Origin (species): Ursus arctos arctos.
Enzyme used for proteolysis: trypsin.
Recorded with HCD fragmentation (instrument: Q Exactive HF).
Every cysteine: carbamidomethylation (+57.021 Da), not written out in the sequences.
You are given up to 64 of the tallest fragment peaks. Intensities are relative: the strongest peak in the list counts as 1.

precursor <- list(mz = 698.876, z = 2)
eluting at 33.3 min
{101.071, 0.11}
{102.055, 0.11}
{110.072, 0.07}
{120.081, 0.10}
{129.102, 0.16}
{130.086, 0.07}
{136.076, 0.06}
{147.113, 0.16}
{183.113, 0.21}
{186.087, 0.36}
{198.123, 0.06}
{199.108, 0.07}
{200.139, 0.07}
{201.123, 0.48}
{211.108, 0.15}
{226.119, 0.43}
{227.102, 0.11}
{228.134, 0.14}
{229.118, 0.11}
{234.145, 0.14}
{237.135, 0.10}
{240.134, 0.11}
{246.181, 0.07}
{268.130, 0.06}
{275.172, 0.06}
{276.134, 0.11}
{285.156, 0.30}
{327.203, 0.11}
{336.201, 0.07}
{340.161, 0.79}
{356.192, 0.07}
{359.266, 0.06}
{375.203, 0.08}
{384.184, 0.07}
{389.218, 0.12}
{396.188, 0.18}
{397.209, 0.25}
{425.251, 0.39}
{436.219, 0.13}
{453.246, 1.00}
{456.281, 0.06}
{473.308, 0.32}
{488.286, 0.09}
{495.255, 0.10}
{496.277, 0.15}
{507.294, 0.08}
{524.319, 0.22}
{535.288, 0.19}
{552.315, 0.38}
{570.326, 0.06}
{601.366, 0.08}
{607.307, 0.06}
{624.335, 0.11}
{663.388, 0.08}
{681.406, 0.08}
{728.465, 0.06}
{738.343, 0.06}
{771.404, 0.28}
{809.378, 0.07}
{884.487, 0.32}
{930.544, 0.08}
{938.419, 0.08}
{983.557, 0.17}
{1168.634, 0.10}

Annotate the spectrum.
ion	m/z
y1	147.113
y2	234.145
y3	397.209
y4	496.277
y5	624.335
y6	771.404
y7	884.487
y8	983.557
y10	1168.634
b2	229.118
y1-H2O	129.102
y1-NH3	130.086
y5-NH3	607.307
b2-H2O	211.108
b3-H2O	268.130
b4-H2O	396.188
b5-H2O	495.255
a1	102.055
a2	201.123
internal-VGQ	285.156
internal-FQV	375.203
internal-LFQ	389.218
internal-QVLF	488.286
imm. Q	101.071
imm. F	120.081
imm. Y	136.076

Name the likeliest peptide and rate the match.
EVGQVLFQVYSK
Confidence in the match: 0.99

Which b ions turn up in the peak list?
b2.

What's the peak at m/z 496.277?
m/z 496.277 is y4: the last 4 residues (VYSK), charge 1+.

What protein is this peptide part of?
Apolipoprotein B (APOB, A0A452SJS0, Ursus americanus), residues 4088 to 4099; it is shared, with other genes numbering 1.

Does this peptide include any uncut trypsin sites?
It has none.